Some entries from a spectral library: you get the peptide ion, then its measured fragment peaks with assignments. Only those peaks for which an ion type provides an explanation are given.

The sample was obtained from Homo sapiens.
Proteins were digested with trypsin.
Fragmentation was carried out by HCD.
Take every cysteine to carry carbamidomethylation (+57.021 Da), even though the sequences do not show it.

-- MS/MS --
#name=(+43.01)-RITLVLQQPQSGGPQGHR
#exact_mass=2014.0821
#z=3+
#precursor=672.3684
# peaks
175.119,8.6 = y1
186.088,4.8 = internal QG
226.118,13.6 = internal QP
242.150,16.1 = internal LQ
257.125,10.7 = internal QQ
283.140,6.3 = internal GPQ
313.150,5.2 = internal PQS
313.703,3.7 = b5++
369.199,6.9 = y3
370.207,5.3 = internal LQQ
370.246,15.3 = b6++
398.196,4.9 = y8++
434.275,3.7 = b7++
498.308,6.3 = b8++
501.748,3.8 = y10-H2O++
502.244,4.5 = y10-NH3++
510.752,60.1 = y10++
527.330,12.8 = b4
565.776,7.0 = y11-H2O++
566.269,13.6 = y11-NH3++
594.308,7.2 = y5
626.398,67.4 = b5
630.298,4.4 = y12-NH3++
651.335,8.1 = y6
666.695,13.6 = precursor-NH3+++
708.354,18.8 = y7
739.483,43.6 = b6
795.386,32.9 = y8
867.541,40.1 = b7
923.444,11.2 = y9
967.608,10.0 = a8
978.574,3.7 = b8-NH3
995.600,45.3 = b8
1003.479,6.3 = y10-NH3
1020.496,100.0 = y10
1148.551,8.1 = y11
Reliability: almost certain

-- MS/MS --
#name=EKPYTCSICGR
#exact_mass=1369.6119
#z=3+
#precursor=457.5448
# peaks
102.056,9.2 = a1
133.043,29.9 = imm(C(cam))
136.076,17.2 = imm(Y)
173.129,15.0 = internal SI-CO
175.119,13.3 = y1
188.075,5.2 = y3-NH3++
201.123,7.8 = internal SI
232.140,16.5 = y2
233.128,10.5 = internal PY-CO
240.134,19.5 = b2-H2O
253.131,5.1 = y4++
258.146,5.4 = b2
261.124,8.8 = internal PY
301.153,5.7 = b5-H2O++
344.161,6.1 = internal PYT-H2O
362.171,9.5 = internal PYT
375.142,6.9 = y3-NH3
392.171,100.0 = y3
500.254,10.2 = b4-H2O
505.255,36.2 = y4
592.287,54.8 = y5
601.298,12.2 = b5-H2O
752.314,16.0 = y6
761.330,5.9 = b6-H2O
848.365,9.4 = b7-H2O
853.368,6.7 = y7
866.371,4.2 = b7
Reliability: almost certain